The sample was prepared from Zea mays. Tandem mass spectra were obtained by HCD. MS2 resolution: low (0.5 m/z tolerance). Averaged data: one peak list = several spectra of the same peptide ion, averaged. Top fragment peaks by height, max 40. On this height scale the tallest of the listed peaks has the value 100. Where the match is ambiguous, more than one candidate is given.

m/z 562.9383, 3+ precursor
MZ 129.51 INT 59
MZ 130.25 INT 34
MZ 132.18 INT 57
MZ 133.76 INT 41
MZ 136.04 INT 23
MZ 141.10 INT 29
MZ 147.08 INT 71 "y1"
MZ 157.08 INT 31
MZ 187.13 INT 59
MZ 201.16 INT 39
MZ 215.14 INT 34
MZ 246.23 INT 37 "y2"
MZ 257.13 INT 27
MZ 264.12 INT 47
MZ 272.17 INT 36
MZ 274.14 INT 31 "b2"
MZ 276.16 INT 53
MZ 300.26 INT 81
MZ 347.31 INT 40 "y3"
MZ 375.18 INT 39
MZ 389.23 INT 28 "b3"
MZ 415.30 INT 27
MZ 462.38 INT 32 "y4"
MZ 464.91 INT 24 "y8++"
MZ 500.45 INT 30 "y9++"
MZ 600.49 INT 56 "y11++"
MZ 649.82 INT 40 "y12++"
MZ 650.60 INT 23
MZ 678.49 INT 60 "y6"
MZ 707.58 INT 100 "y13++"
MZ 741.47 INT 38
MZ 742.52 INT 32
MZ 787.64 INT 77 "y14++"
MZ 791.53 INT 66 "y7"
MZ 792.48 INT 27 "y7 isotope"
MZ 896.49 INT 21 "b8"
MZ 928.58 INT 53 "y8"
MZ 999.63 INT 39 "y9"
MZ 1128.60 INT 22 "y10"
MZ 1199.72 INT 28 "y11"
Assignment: LC(cam)DVAEAHLTDDTVK
Probability: 99%
Mods: carbamidomethylation on C2; Elemental formula: C70H115N19O27S; Calculated monoisotopic mass: 1685.7931 Da